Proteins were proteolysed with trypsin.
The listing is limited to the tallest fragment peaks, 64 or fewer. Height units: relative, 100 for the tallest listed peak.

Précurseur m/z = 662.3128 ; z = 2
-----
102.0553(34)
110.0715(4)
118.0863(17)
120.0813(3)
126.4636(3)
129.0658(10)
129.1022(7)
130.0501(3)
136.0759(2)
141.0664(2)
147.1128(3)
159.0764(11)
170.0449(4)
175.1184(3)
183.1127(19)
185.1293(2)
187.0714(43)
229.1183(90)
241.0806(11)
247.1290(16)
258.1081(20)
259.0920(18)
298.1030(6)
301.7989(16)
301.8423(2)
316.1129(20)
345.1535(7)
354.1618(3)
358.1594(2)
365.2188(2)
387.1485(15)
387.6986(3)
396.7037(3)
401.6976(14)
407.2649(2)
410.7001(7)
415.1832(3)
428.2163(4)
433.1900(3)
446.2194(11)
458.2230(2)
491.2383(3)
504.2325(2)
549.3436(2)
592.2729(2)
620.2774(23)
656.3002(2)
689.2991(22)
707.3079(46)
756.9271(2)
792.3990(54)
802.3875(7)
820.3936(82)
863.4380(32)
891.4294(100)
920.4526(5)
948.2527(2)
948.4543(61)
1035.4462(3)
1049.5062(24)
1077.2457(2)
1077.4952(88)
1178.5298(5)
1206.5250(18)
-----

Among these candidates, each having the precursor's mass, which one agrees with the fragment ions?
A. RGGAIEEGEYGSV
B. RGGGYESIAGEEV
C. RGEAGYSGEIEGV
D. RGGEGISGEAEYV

Option B. b and y ion matches: 2 for A, 15 for B, 2 for C and 2 for D.

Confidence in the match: 0.99
Fragment ions:
118.0863,y1
247.1290,y2
433.1900,y4
504.2325,y5
491.2383,b5
620.2774,b6
707.3079,b7
354.1618,b7^2+
820.3936,b8
410.7001,b8^2+
891.4294,b9
446.2194,b9^2+
948.4543,b10
1077.4952,b11
1206.5250,b12
229.1183,y2-H2O
358.1594,y3-H2O
415.1832,y4-H2O
689.2991,b7-H2O
345.1535,b7-H2O^2+
802.3875,b8-H2O
401.6976,b8-H2O^2+
792.3990,a8
863.4380,a9
920.4526,a10
1049.5062,a11
129.0658,internal-AG
159.0764,internal-GE-CO
185.1293,internal-IA
187.0714,internal-GE
241.0806,internal-EE-H2O
258.1081,internal-AGE
259.0920,internal-EE
298.1030,internal-GEE-H2O
316.1129,internal-GEE
387.1485,internal-AGEE
102.0553,E immonium
136.0759,Y immonium